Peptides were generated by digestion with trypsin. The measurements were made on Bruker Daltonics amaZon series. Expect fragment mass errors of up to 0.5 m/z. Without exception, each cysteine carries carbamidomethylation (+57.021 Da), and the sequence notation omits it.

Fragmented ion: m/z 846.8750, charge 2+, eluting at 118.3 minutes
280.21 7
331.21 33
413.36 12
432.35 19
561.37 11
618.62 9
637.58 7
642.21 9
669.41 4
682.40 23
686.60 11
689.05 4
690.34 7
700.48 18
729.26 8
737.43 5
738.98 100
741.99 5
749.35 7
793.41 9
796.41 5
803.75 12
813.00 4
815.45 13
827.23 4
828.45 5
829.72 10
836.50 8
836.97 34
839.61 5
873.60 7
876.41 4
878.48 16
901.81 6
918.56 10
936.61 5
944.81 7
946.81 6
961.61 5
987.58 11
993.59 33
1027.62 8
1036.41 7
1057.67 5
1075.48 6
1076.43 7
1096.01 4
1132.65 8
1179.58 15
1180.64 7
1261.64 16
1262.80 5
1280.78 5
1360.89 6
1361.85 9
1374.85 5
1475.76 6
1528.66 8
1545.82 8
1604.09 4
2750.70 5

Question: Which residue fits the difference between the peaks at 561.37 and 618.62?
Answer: Gap: 57.25 | Match: glycine (G) | Residue mass: 57.02

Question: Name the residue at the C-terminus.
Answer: The residue is lysine (K).

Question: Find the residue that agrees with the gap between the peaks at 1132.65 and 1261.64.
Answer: With a residue mass of 129.04, glutamate (E) matches the gap of 128.99.

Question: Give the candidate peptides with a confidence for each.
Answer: TDPVTWDEMGEITAK, 99%

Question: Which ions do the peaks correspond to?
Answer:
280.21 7 ?
331.21 33 ?
413.36 12 b4
432.35 19 y4
561.37 11 y5
618.62 9 y6
637.58 7 ?
642.21 9 ?
669.41 4 ?
682.40 23 b6-H2O
686.60 11 ?
689.05 4 ?
690.34 7 y12++
700.48 18 b6
729.26 8 ?
737.43 5 ?
738.98 100 y13++
741.99 5 ?
749.35 7 y7
793.41 9 ?
796.41 5 y14++
803.75 12 ?
813.00 4 ?
815.45 13 b7
827.23 4 ?
828.45 5 ?
829.72 10 ?
836.50 8 ?
836.97 34 ?
839.61 5 ?
873.60 7 ?
876.41 4 ?
878.48 16 y8
901.81 6 ?
918.56 10 ?
936.61 5 ?
944.81 7 ?
946.81 6 ?
961.61 5 ?
987.58 11 ?
993.59 33 y9
1027.62 8 ?
1036.41 7 ?
1057.67 5 b9-H2O
1075.48 6 b9
1076.43 7 ?
1096.01 4 ?
1132.65 8 b10
1179.58 15 y10
1180.64 7 y10 isotope
1261.64 16 b11
1262.80 5 ?
1280.78 5 y11
1360.89 6 ?
1361.85 9 y12-H2O
1374.85 5 b12
1475.76 6 b13
1528.66 8 b14-H2O
1545.82 8 ?
1604.09 4 ?
2750.70 5 ?

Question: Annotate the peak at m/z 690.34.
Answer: That's y12++ at m/z 690.34, in other words the last 12 residues (VTWDEMGEITAK), charge 2+.

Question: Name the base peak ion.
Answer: The identity of the m/z 738.98 peak is y13++: the last 13 residues (PVTWDEMGEITAK), charge 2+.